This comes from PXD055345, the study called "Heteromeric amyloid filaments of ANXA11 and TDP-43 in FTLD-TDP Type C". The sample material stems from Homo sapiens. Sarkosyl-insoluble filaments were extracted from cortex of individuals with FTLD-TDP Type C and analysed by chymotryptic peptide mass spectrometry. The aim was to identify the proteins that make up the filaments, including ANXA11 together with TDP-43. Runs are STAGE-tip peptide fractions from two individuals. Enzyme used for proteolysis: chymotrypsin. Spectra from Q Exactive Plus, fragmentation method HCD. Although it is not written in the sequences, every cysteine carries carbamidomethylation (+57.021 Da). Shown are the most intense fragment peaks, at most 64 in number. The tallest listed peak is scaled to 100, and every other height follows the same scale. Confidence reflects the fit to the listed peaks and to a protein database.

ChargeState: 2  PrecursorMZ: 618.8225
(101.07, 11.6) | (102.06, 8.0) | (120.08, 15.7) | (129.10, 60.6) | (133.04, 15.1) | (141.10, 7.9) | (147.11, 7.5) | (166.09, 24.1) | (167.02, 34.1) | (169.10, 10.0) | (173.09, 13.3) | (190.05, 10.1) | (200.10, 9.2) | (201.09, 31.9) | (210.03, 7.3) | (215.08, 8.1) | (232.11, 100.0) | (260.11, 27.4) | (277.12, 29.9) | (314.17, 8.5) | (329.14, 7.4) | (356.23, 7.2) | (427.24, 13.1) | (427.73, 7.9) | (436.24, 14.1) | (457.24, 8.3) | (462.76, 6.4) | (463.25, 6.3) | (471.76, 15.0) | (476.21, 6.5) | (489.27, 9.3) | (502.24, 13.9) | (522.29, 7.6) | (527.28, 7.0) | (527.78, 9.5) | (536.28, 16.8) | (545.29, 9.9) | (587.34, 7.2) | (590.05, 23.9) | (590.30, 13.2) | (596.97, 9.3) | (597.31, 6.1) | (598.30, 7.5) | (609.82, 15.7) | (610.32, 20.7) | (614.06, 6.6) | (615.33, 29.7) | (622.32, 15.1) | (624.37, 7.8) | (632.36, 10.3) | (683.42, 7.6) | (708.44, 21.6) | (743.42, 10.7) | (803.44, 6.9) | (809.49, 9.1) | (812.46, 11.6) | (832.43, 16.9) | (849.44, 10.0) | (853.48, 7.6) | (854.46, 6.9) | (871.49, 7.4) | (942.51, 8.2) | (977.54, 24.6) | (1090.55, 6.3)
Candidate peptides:
1. CVKNIKQAEF (99%)
Mods: only the fixed ones | Formula: C54H89N15O16S | Theoretical neutral mass: 1235.6332 Da | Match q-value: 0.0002
Assigned peaks: 101.07: imm(Q); 102.06: imm(E); 120.08: imm(F); 133.04: a1; 166.09: y1; 173.09: internal AE-CO; 200.10: internal QA; 201.09: internal AE; 232.11: a2; 260.11: b2; 277.12: y2-H2O; 329.14: internal QAE; 356.23: internal KNI; 427.24: b7-H2O 2+; 427.73: b7-NH3 2+; 436.24: b7 2+; 457.24: internal KQAE; 462.76: b8-H2O 2+; 463.25: b8-NH3 2+; 471.76: b8 2+; 476.21: y4-H2O; 489.27: y8 2+; 502.24: b4; 527.28: b9-H2O 2+; 527.78: b9-NH3 2+; 536.28: b9 2+; 587.34: a5; 598.30: b5-NH3; 609.82: parent-H2O 2+; 610.32: parent-NH3 2+; 615.33: b5; 622.32: y5; 743.42: b6; 849.44: y7; 853.48: b7-H2O; 854.46: b7-NH3; 871.49: b7; 942.51: b8; 977.54: y8